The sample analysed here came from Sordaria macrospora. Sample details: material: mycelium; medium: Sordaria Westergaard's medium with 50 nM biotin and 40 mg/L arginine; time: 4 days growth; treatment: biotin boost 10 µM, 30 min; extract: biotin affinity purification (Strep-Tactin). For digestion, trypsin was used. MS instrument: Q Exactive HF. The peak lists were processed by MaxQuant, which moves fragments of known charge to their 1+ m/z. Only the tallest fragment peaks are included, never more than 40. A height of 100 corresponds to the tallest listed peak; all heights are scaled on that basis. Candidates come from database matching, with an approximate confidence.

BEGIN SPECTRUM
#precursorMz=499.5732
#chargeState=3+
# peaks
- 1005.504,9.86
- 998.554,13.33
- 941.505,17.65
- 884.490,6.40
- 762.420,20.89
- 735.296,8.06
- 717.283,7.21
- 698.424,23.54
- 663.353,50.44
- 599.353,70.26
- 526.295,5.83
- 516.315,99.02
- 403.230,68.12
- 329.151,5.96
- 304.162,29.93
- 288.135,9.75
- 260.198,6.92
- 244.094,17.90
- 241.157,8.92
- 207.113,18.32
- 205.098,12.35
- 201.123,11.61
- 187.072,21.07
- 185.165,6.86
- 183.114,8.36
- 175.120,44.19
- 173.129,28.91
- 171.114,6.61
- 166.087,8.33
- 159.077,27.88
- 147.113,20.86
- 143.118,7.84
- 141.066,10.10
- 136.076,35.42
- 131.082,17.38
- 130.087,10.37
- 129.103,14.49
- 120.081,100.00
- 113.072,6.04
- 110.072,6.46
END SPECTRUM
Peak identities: 175.120 is y1 +R; 304.162 is y2 +E; 403.230 is y3 +V; 516.315 is y4 +L; 663.353 is y5 +M(ox); 762.420 is y6 +V; 1005.504 is y9 +GGE; 159.077 is b2 +AS; 735.296 is b8; 599.353 is y5-64; 698.424 is y6-64; 884.490 is y8-64; 941.505 is y9-64; 141.066 is b2-18; 288.135 is b3-18; 717.283 is b8-18; 131.082 is a2; 187.072 is GE internal; 205.098 is FG internal; 244.094 is GEG internal; 120.081 is imm. F
Peptide: ASFGEGGEVM(ox)LVER (secure)
Precursor mass error: +0.1 ppm | Backbone bonds with an ion: 8 of 13 | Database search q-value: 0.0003 | Observed mass: 1495.698 Da | Residues whose order the peaks leave open: A1-S2, F3-E5, G6-E8